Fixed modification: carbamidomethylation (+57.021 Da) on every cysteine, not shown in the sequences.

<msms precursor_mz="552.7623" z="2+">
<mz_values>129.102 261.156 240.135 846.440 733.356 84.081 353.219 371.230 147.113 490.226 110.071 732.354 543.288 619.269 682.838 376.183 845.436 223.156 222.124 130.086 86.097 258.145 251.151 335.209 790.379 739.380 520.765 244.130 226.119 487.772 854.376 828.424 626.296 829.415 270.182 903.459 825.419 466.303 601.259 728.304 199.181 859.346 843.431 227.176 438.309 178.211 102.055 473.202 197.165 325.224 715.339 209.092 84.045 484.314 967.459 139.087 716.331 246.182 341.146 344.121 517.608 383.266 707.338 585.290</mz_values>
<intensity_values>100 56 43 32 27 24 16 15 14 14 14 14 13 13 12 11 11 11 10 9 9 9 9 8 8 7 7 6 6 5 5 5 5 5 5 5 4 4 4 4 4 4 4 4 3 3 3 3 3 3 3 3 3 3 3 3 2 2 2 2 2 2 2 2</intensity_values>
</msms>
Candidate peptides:
- (+42.01)-N(+0.98)KLSENDNK [good]
Formula: C44H73N13O20; Calculated monoisotopic mass: 1103.5095 Da; Mass error: +0.5 ppm; Stretches of unproven order: N1-S4
Identified fragments:
- Imm-E-H2O, 84.045
- Imm-K-NH3, 84.081
- Imm-L/I, 86.097
- Imm-E, 102.055
- y1-H2O, 129.102
- y1-NH3, 130.086
- y1, 147.113
- y2-NH3, 244.130
- a2, 258.145
- y2, 261.156
- NDN internal, 344.121
- a3, 371.230
- y3, 376.183
- y4-NH3, 473.202
- y4, 490.226
- y5-H2O, 601.259
- y5, 619.269

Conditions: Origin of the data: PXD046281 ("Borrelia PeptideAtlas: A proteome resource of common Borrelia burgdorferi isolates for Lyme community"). Sample source (organism): Borreliella burgdorferi. Sample details: run type: fraction series; strain: B31-5A4; extract: total proteome, high pH reversed-phase fractionation; fraction: fraction 1.